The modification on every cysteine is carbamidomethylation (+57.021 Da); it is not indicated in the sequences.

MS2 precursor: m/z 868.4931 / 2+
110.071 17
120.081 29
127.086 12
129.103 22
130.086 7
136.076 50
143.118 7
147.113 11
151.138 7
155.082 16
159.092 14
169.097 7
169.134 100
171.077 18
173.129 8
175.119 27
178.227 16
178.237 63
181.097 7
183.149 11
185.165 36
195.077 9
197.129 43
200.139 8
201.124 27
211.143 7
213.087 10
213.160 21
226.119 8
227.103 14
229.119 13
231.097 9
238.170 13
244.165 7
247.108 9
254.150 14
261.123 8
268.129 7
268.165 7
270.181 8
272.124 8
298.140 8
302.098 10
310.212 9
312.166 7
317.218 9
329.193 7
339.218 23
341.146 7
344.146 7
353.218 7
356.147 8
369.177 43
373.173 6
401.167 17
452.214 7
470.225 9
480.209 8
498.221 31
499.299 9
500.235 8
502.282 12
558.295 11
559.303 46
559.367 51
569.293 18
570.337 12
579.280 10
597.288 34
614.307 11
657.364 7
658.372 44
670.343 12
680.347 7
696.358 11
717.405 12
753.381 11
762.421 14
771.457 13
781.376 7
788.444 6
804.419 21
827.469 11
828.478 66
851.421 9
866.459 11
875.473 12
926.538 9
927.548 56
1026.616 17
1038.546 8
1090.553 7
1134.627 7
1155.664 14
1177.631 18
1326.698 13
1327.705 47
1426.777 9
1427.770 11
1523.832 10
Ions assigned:
151.138,y1
238.170,y2
339.218,y3
502.282,y4
559.303,y5
658.372,y6
771.457,y7
828.478,y8
927.548,y9
1026.616,y10
1155.664,y11
1327.705,y13
1426.777,y14
1523.832,y15
762.421,y15²⁺
213.160,b2
310.212,b3
185.165,a2
254.150,internal-PVG
270.181,internal-VGI
272.124,internal-VGD
302.098,internal-GDE
344.146,internal-DEV
369.177,internal-PVGD
401.167,internal-VGDE
498.221,internal-PVGDE
597.288,internal-PVGDEV
136.076,Y immonium
1427.770,y14+i
ID: VLPVGDEVVGIVGYTSK[Label:2H(4)]
Estimated confidence: 99%
Theoretical neutral mass: 1734.9706 Da
Bonds covered: 14 of 16
Species: Homo sapiens

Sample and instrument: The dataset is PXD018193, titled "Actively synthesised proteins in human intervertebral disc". Sampled organism(s): Homo sapiens. Experimental condition: material: nucleus pulposus; clinical group: adolescent idiopathic scoliosis (young, non-degenerated); treatment: ex vivo explant culture with heavy arginine and lysine in hypoxia (1% oxygen); time: 7 days; medium: arginine- and lysine-free alpha-MEM with 10% dialysed FBS, Arg6 and Lys4. Digestion protease: trypsin. Spectra were acquired by HCD fragmentation; the instrument was Orbitrap Fusion Lumos.